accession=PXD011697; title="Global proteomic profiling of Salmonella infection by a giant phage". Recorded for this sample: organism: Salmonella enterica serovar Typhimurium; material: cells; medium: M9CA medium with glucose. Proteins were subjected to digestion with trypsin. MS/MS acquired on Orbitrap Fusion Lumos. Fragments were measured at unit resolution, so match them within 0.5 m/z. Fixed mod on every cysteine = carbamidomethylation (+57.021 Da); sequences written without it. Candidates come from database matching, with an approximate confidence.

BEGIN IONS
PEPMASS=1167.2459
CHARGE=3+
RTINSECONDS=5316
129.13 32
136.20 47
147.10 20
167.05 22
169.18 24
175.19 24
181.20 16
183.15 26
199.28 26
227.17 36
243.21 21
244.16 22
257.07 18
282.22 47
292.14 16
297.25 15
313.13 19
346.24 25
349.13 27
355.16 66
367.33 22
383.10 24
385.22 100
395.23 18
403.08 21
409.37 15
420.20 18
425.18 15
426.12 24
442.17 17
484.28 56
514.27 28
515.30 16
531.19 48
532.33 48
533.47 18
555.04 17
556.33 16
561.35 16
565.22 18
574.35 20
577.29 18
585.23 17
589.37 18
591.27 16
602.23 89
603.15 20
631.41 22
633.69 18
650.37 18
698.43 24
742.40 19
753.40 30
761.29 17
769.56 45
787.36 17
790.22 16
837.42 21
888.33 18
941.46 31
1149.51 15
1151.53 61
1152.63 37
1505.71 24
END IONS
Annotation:
m/z 175.19: y1 +R
m/z 385.22: y3 +PI
m/z 484.28: y4 +V
m/z 698.43: y6 +TI
m/z 769.56: y7 +A
m/z 941.46: y9 +GD
m/z 1151.53: y11 +PL
m/z 1505.71: y14 +PEQ
m/z 753.40: y14++
m/z 183.15: b2 +[Gln->pyro-Glu]-QA
m/z 346.24: b3 +Y
m/z 403.08: b4 +G
m/z 531.19: b5 +Q
m/z 602.23: b6 +A
m/z 585.23: b6-NH3
m/z 136.20: imm Y
m/z 603.15: b6 M+1
m/z 1152.63: y11 M+1
Peptide: [Gln->pyro-Glu]-QAYGQALAM[Oxidation]YHGQTYQIAPEQPLGDATIVPIR 90%
Molecular formula: C157H239N41O48S
Calculated mass: 3498.7242 Da
Mass error: -2.4 ppm
Backbone bonds with an ion: 13 of 31
Order taken from the database: Q1-A2, L7-A18, P19-Q21, P22-L23, G24-D25, T27-I28, P30-I31